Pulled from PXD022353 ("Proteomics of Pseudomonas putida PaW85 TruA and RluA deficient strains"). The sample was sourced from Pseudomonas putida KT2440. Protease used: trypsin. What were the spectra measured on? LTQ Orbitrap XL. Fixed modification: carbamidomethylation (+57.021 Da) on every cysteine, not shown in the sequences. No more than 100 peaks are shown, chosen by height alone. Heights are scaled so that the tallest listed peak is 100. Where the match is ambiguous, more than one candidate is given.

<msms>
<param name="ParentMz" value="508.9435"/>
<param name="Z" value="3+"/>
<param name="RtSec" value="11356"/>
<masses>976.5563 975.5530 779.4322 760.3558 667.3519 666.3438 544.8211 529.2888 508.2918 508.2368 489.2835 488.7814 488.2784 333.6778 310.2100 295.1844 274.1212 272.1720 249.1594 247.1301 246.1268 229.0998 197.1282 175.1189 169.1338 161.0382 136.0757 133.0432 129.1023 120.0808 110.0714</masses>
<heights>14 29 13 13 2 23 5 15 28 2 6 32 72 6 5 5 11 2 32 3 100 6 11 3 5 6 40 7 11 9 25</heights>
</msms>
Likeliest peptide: CIYLPVLHAWPR
How sure: very strong, 99%
Mods: only the fixed ones | Elemental formula: C73H109N19O15S | Error: +1.0 ppm | Cleavages seen: 8 of 11 | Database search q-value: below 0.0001 | Protein: 5-formyltetrahydrofolate cyclo-ligase (fau, Q88CH8) | Location: 76-87 | Organism: Pseudomonas putida | Order taken from the database: C1-I2, P5-V6, A9-W10
Fragment matches: 175.12 is y1; 272.17 is y2; 529.29 is y4; 666.34 is y5; 333.68 is y5²⁺; 779.43 is y6; 975.55 is y8; 488.28 is y8²⁺; 544.82 is y9²⁺; 274.12 is b2; 133.04 is a1; 246.13 is a2; 169.13 is internal PV-CO; 197.13 is internal PV; 310.21 is internal LPV; 110.07 is imm H; 136.08 is imm Y; 247.13 is a2+i; 488.78 is y8²⁺+i; 489.28 is y8²⁺+2i; 667.35 is y5+i; 976.56 is y8+i